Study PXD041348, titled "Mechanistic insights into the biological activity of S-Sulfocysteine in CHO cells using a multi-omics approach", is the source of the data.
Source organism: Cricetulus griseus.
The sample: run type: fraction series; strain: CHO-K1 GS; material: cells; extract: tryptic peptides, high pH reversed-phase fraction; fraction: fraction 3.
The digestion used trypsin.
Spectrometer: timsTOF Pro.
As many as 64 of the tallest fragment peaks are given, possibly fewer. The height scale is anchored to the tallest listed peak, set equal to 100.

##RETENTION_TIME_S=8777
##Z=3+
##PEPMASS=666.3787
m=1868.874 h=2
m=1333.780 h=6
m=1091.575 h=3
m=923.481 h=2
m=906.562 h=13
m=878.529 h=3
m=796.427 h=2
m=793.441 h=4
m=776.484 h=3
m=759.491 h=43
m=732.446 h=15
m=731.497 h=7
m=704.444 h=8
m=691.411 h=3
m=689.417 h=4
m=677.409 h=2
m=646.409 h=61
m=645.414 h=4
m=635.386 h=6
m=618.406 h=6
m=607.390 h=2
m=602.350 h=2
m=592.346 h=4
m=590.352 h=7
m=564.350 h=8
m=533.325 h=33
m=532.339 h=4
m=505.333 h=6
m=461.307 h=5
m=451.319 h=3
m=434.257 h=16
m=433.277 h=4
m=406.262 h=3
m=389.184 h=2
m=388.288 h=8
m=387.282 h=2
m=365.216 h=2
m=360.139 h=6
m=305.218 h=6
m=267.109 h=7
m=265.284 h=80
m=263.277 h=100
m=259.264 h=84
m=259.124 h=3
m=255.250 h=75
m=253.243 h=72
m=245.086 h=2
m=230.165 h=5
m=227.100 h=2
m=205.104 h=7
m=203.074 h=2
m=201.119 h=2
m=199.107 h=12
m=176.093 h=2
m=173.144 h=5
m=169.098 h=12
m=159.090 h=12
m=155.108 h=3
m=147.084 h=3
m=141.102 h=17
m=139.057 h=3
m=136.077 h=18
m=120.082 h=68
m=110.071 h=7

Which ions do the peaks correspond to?
360.139,y3 +PED
923.481,y5 +MK[TMTpro]
1091.575,y7 +PA
434.257,b1 +[TMTpro]-E
533.325,b2 +V
646.409,b3 +L
759.491,b4 +L
906.562,b5 +F
406.262,a1
505.333,a2
731.497,a4
635.386,int(AMK[TMTpro])
120.082,imm(F)

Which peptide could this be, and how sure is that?
[TMTpro]-EVLLFPAMK[TMTpro]PED
Estimated probability: 0.99

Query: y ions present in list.
y3, y5 and y7.

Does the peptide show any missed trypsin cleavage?
No.

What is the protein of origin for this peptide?
Lysine--tRNA ligase (KARS1, P37879), residues 566 to 577.